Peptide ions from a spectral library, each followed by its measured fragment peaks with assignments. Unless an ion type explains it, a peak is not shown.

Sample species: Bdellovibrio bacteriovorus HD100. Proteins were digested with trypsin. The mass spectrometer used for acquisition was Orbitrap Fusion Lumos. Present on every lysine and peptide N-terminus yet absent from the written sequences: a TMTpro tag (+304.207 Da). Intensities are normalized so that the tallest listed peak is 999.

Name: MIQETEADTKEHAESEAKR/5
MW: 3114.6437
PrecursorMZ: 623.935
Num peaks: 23
213.087 67 internal ET-H2O
231.097 43 internal ET
305.214 88 whole tag
339.733 71 y3^2
408.259 91 a1
411.228 65 y8^3
436.254 999 b1
447.770 94 y5^2
454.247 54 y9^3
521.342 85 a2
547.809 180 y7^2
549.338 899 b2
616.339 185 y8^2
632.025 255 y11^3
670.369 246 y12^3
677.397 430 b3
694.046 441 y13^3
737.061 403 y14^3
770.743 426 y15^3
806.440 196 b4
813.756 231 y16^3
856.444 73 y17^3
907.486 40 b5
Confidence: very high, 99%

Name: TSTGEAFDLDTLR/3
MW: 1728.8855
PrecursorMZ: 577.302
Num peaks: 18
120.080 999 imm. F
175.118 612 y1
305.214 270 whole tag
334.139 156 internal AFD
389.249 589 y3
406.259 286 b1
475.281 176 b2-H2O
493.293 282 b2
504.274 444 y4
594.338 431 b3
617.360 572 y5
651.360 727 b4
732.387 977 y6
752.411 176 a5
780.404 971 b5
851.443 703 b6
879.450 656 y7
950.491 382 y8
Confidence: very high, 99%

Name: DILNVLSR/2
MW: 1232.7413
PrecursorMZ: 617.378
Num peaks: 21
245.124 76 y2-NH3
262.150 48 y2
305.214 107 whole tag
327.202 77 internal LNV
358.208 98 y3-NH3
375.234 51 y3
420.240 346 b1
440.284 47 internal ILNV
474.304 59 y4
533.324 261 b2
571.318 101 y5-NH3
588.347 74 y5
608.372 151 prec-H2O^2
608.865 47 prec-NH3^2
646.408 218 b3
701.429 89 y6
760.452 596 b4
814.512 999 y7
831.525 66 a5
859.520 300 b5
972.607 80 b6
Confidence: very high, 99%

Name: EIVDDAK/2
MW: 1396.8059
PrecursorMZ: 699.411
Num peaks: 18
305.215 225 whole tag
406.264 153 a1
434.258 907 b1
451.320 405 y1
519.348 122 a2
522.358 970 y2
547.342 617 b2
618.418 63 a3
637.385 568 y3
646.410 406 b3
690.403 88 prec-H2O^2
735.388 29 y4-NH3
752.411 421 y4
761.437 602 b4
851.481 402 y5
876.464 999 b5
947.501 313 b6
964.563 330 y6
Confidence: very high, 99%